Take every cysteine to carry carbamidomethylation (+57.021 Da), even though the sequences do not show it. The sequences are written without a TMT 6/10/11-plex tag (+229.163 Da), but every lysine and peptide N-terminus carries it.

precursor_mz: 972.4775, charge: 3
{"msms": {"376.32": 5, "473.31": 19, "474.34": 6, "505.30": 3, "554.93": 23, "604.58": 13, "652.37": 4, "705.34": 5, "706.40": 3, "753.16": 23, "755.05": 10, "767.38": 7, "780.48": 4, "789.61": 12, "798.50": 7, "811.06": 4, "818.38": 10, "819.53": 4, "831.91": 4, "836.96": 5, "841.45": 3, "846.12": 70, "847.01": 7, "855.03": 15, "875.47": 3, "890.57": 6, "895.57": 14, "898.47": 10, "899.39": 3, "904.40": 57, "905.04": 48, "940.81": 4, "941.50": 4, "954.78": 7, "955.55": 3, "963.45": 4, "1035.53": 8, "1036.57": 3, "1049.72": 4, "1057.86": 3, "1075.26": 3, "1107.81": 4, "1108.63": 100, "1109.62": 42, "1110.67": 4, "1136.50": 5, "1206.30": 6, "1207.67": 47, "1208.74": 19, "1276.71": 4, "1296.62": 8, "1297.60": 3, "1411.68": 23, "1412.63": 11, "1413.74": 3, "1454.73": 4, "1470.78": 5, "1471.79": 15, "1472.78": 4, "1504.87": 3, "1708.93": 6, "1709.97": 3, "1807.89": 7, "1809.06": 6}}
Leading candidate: SVSSDLGCTCDPSIVPIMDFEK
How sure: 99%
Chemical formula: C119[13C]8H205N27[15N]2O42S3; Theoretical neutral mass: 2914.4168 Da; Mass error: -2.1 ppm; Explained intensity: 78%; Protein match: Ectonucleotide pyrophosphatase/phosphodiesterase family member 1 (Enpp1, Q924C3); Organism: Rattus norvegicus; Neutral mass: 2914.411 Da
Ions assigned: 1108.63 is y7+, 846.12 is b14-H2O++, 904.40 is b15++, 1207.67 is y8+, 1109.62 is y7+ M+1, 753.16 is y11++, 554.93 is y7++, 1411.68 is b11+, 1208.74 is y8+ M+1, 855.03 is b14++, 895.57 is b15-H2O++, 604.58 is y8++, 789.61 is b13-H2O++, 1412.63 is b11+ M+1, 898.47 is y5+, 755.05 is b12++, 818.38 is b6+, 1035.53 is b8+, 1296.62 is b10+, 1807.89 is b15+, 798.50 is b13++, 767.38 is y4+, 1809.06 is b15+ M+1, 1206.30 is b20++, 890.57 is y13++, 1708.93 is b14+, 376.32 is y1+, 1136.50 is b9+, 705.34 is b5+, 652.37 is y3+, 819.53 is b6+ M+1, 1049.72 is y16++, 1075.26 is b18++, 1036.57 is b8+ M+1, 1504.87 is y11+, 875.47 is b7+, 1297.60 is b10+ M+1, 899.39 is y5+ M+1, 505.30 is y2+, 1709.97 is b14+ M+1

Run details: Organism: Rattus norvegicus. The protein sample was treated with trypsin for digestion. Mass spectrometer: Orbitrap Fusion Lumos. Fragmentation method: CID. Expect fragment mass errors of up to 0.5 m/z.